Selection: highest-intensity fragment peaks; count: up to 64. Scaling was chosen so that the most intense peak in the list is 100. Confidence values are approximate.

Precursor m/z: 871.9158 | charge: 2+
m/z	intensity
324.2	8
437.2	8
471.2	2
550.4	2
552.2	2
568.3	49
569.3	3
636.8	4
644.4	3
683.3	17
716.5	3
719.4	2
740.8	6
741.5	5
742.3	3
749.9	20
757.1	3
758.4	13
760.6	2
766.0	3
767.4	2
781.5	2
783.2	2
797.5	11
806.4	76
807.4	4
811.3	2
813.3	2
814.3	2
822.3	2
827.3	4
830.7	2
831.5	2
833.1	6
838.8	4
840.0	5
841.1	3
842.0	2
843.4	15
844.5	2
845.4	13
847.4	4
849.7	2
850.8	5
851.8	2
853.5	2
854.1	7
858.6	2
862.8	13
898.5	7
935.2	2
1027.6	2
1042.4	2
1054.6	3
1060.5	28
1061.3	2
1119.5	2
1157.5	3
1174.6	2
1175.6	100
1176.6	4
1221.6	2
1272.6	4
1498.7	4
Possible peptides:
  [TMT6plex]-NQDEESQDPPELL | 0.99
PTMs: a TMT 6/10/11-plex tag on the N-terminus | Monoisotopic mass: 1741.8209 Da | Matched intensity: 48% | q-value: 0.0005 | Termini: one end was not made by the enzyme | Order not fixed by the main ion series: N1-E5, S6-Q7, P10-E11
Ions assigned:
324.2	8	?
437.2	8	?
471.2	2	y4
550.4	2	y5-H2O
552.2	2	?
568.3	49	y5
569.3	3	?
636.8	4	?
644.4	3	?
683.3	17	y6
716.5	3	?
719.4	2	?
740.8	6	?
741.5	5	?
742.3	3	?
749.9	20	?
757.1	3	?
758.4	13	?
760.6	2	?
766.0	3	?
767.4	2	?
781.5	2	?
783.2	2	?
797.5	11	?
806.4	76	?
807.4	4	?
811.3	2	?
813.3	2	?
814.3	2	?
822.3	2	?
827.3	4	b5-H2O
830.7	2	?
831.5	2	?
833.1	6	?
838.8	4	?
840.0	5	?
841.1	3	?
842.0	2	?
843.4	15	?
844.5	2	?
845.4	13	b5
847.4	4	?
849.7	2	?
850.8	5	?
851.8	2	?
853.5	2	?
854.1	7	?
858.6	2	?
862.8	13	precursor-H2O++
898.5	7	y8
935.2	2	?
1027.6	2	?
1042.4	2	b7-H2O
1054.6	3	?
1060.5	28	b7
1061.3	2	?
1119.5	2	?
1157.5	3	b8-H2O
1174.6	2	?
1175.6	100	b8
1176.6	4	b8 13C
1221.6	2	?
1272.6	4	b9
1498.7	4	b11

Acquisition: The sample was taken from Rattus norvegicus. The sample: strain: Han Wistar (RjHan:WI); time: 12 weeks on diet; diet: CDAA and CSAA animals mixed in one TMT plex. Protease used: trypsin. MS2 spectra: CID, acquired on Orbitrap Fusion Lumos. Low-resolution MS/MS; allow 0.5 m/z on fragment masses.